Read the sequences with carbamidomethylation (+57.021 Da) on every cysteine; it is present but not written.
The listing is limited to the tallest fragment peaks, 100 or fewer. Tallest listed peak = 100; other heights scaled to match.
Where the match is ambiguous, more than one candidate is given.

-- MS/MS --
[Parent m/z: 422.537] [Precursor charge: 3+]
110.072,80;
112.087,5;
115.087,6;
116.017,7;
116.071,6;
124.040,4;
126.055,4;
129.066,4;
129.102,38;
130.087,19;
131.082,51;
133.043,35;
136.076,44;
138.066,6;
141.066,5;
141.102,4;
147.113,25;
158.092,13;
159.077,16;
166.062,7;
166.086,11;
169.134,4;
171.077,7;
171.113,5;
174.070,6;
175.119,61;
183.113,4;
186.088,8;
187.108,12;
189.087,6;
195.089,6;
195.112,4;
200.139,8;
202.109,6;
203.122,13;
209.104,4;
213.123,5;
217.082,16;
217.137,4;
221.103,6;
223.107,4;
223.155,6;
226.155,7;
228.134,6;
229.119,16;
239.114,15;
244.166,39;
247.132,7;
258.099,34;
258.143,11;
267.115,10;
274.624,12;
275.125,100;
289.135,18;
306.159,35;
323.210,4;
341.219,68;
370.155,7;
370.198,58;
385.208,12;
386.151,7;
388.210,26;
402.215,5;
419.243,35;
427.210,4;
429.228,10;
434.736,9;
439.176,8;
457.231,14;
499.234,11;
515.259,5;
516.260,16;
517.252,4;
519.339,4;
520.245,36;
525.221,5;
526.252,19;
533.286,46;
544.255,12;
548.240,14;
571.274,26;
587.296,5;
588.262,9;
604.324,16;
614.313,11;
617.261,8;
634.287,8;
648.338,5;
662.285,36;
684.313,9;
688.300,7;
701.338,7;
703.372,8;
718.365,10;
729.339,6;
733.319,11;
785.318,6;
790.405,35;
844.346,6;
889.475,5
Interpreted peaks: 110.072 immonium H, 112.087 immonium R-NH3, 133.043 immonium C(cam), 138.066 b2++, 158.092 y1-NH3, 175.119 y1, 247.132 a2, 274.624 b4++, 275.125 b2, 289.135 y2-NH3, 306.159 y2, 370.198 b3-H2O, 388.210 b3, 402.215 y3-NH3, 419.243 y3, 516.260 y4-NH3, 520.245 a4, 525.221 internal HICN, 533.286 y4, 548.240 b4, 587.296 y5-NH3, 604.324 y5, 634.287 a5, 662.285 b5, 701.338 y6-NH3, 718.365 y6, 733.319 b6
Likeliest peptide: HHICNANLMR
Certainty: 0.99
Chemical formula: C51H84N20O14S2
Matched intensity: 45%
Cleavages seen: 8 of 9
Measured neutral mass: 1264.589 Da
Residues the ladder does not order: none

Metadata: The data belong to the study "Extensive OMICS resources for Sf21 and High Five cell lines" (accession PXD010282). Species listed for the study: Spodoptera frugiperda and Trichoplusia ni. Sample conditions: strain: Sf21; material: cells; extract: tryptic peptides, high pH reversed-phase prefractionated; method: MaxQuant Andromeda peak list, HCD FTMS. The proteins underwent trypsin digestion. The software merged each recognised isotope cluster into one peak at charge 1.